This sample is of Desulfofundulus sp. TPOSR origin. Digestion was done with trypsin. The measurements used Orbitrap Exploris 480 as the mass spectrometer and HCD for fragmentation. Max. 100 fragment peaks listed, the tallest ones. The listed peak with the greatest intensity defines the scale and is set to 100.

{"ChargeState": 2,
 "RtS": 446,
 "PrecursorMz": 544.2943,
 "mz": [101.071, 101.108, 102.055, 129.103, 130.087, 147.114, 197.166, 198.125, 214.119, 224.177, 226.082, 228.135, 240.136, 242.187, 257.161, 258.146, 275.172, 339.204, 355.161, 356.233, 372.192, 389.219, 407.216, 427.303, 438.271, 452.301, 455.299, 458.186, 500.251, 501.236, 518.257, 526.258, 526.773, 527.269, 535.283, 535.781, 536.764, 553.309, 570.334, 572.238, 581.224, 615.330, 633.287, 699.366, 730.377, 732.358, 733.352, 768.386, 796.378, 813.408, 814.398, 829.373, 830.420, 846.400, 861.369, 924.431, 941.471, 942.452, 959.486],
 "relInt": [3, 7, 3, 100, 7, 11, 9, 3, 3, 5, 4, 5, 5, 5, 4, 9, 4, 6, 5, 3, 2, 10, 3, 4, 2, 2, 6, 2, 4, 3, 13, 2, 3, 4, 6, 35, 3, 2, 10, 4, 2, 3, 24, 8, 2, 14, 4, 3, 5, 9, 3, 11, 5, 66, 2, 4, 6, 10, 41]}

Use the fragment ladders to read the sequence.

The precursor has m/z 544.2943 and charge 2+, which gives a neutral mass of 1086.574 Da.

y ladder, starting at 19.018 for water plus a proton, read from the C-terminus:
y1 147.114: +128.096 = K
y2 275.172: +128.058 = Q
y3 389.219: +114.047 = N
y4 518.257: +129.038 = E
y5 633.287: +115.030 = D
y6 732.358: +99.071 = V
y7 846.400: +114.042 = N
y8 959.486: +113.086 = L/I
Subtracting the last y ion from MH+: 128.10 = K

From the N-terminus, the b series, with one proton (1.007) as its origin:
b2 242.187: +241.180 = a gap consistent with K + L/I
b3 356.233: +114.046 = N
b4 455.299: +99.066 = V
b5 570.334: +115.035 = D
b6 699.366: +129.032 = E
b7 813.408: +114.042 = N
b8 941.471: +128.063 = Q
Remainder from the last b ion to MH+ minus water: 128.10 = K

The peptide comes out as KLNVDENQK, calculated mass 1086.567 Da. The steps do not tell L from I, so the letters chosen there are not shown by the ladders.

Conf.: confident
Peak assignments: imm. Q = 101.071, a1 = 101.108, imm. E = 102.055, y1-H2O = 129.103, y1-NH3 = 130.087, y1 = 147.114, internal NV = 214.119, b2-H2O = 224.177, internal LN = 228.135, b2 = 242.187, y2-H2O = 257.161, y2-NH3 = 258.146, y2 = 275.172, b3-NH3 = 339.204, b3 = 356.233, y3-NH3 = 372.192, y3 = 389.219, b7++ = 407.216, a4 = 427.303, b4-NH3 = 438.271, b4 = 455.299, y4-H2O = 500.251, y4-NH3 = 501.236, y4 = 518.257, precursor-H2O++ = 535.283, precursor-NH3++ = 535.781, b5-NH3 = 553.309, b5 = 570.334, y5 = 633.287, b6 = 699.366, y6 = 732.358, b7-NH3 = 796.378, b7 = 813.408, y7-NH3 = 829.373, y7 = 846.400, b8-NH3 = 924.431, b8 = 941.471, y8-NH3 = 942.452, y8 = 959.486